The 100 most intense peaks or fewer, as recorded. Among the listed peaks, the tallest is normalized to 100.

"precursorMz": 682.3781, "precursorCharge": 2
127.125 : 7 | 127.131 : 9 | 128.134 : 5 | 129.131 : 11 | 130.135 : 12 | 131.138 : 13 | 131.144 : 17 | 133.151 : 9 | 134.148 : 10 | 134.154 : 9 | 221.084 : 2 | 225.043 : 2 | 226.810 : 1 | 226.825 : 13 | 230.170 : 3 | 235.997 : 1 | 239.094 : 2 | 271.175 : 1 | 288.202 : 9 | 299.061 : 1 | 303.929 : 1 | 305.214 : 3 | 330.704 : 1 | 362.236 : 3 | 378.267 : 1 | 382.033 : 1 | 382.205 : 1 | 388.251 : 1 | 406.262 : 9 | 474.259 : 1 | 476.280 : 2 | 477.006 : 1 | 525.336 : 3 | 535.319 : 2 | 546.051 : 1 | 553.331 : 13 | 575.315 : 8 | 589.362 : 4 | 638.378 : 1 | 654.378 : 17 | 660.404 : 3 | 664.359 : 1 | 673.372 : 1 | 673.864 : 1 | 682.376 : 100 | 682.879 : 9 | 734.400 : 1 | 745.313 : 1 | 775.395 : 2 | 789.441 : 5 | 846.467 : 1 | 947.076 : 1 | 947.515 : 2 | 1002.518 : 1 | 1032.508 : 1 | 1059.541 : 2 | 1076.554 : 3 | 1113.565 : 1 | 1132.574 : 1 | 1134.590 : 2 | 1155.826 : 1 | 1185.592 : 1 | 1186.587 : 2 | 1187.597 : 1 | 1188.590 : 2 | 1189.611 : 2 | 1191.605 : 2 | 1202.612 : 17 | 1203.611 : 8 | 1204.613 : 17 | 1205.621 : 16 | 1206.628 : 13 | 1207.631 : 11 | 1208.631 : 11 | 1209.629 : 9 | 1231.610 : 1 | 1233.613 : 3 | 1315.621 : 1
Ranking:
1. [+304.2071]-GNIAEGTELR [99%]
PTMs: a TMTpro tag on the N-terminus
Precursor error: -0.8 ppm
Intensity explained: 55%
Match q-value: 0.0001
From protein: LysM domain-containing protein (Bd0063, Q6MRL4)
Protein positions: 299-308
Taxon: Bdellovibrio bacteriovorus
Order not fixed by the main ion series: L9-R10
Identified fragments: 127.13 (reporter) | 127.13 (reporter) | 128.13 (reporter) | 129.13 (reporter) | 130.14 (reporter) | 131.14 (reporter) | 131.14 (reporter) | 133.15 (reporter) | 134.15 (reporter) | 134.15 (reporter) | 271.18 (y2-NH3) | 288.20 (y2) | 305.21 (tag ion) | 362.24 (b1) | 476.28 (b2) | 575.32 (y5) | 589.36 (b3) | 660.40 (b4) | 673.37 (precursor-H2O^2) | 673.86 (precursor-NH3^2) | 682.38 (precursor^2) | 682.88 (precursor^2 13C) | 775.40 (y7) | 789.44 (b5) | 846.47 (b6) | 947.52 (b7) | 1002.52 (y9) | 1076.55 (b8)

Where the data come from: Species of origin: Bdellovibrio bacteriovorus HD100. Experimental condition: strain: HD100 and K-12 MG1655; material: cell pellet; genotype: wild type; medium: Ca/HEPES buffer. Proteolysis was carried out with trypsin. Acquisition instrument: Orbitrap Fusion Lumos.